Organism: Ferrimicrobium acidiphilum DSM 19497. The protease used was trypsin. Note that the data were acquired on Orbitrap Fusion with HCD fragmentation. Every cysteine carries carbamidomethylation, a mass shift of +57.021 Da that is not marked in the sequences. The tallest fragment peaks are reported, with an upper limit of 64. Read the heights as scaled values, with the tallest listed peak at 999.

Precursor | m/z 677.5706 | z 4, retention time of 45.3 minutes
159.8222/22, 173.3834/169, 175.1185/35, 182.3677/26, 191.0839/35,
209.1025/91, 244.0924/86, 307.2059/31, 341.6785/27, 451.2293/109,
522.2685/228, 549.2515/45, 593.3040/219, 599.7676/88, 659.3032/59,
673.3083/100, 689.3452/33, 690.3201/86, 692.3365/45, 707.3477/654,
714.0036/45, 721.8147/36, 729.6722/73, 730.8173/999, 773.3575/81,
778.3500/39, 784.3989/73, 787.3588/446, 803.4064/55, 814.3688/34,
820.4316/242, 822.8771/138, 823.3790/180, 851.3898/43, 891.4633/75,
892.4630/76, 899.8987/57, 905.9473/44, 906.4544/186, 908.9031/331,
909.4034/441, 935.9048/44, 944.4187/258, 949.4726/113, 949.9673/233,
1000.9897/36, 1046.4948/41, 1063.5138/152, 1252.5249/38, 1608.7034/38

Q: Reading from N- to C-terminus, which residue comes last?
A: R = arginine.

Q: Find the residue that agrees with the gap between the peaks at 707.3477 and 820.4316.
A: The distance between the peaks is 113.0839, which fits the residue mass of leucine or isoleucine (L/I), 113.0841.

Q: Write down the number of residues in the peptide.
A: Its length is 25 residues.

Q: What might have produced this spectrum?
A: HAFTSTLHDMGFDLAGDALNAAFER (confident, 99%)

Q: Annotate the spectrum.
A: b13++ (730.82); y6 (707.35); b14++ (787.36); b17++ isotope (909.40); b17++ (908.90); b18++ (944.42); y7 (820.43); y4 (522.27); y5 (593.30); b15++ isotope (823.38); y10 (1063.51); b15++ (822.88); y3 (451.23); b12++ (673.31); b2 (209.10); b11++ (599.77); AGD internal (244.09); y6-NH3 (690.32); y8 isotope (892.46); y8 (891.46); b17-H2O++ (899.90); y7-NH3 (803.41); b16++ (851.39); y10-NH3 (1046.49); b14-H2O++ (778.35); b13-H2O++ (721.81); y1 (175.12); y6-H2O (689.35)

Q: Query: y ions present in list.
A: y1, y3, y4, y5, y6, y7, y8 and y10.

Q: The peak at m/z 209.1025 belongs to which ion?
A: It is b2 at m/z 209.1025: the first 2 residues (HA), charge 1+.

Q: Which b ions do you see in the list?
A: b2, b11, b12, b13, b14, b15, b16, b17 and b18.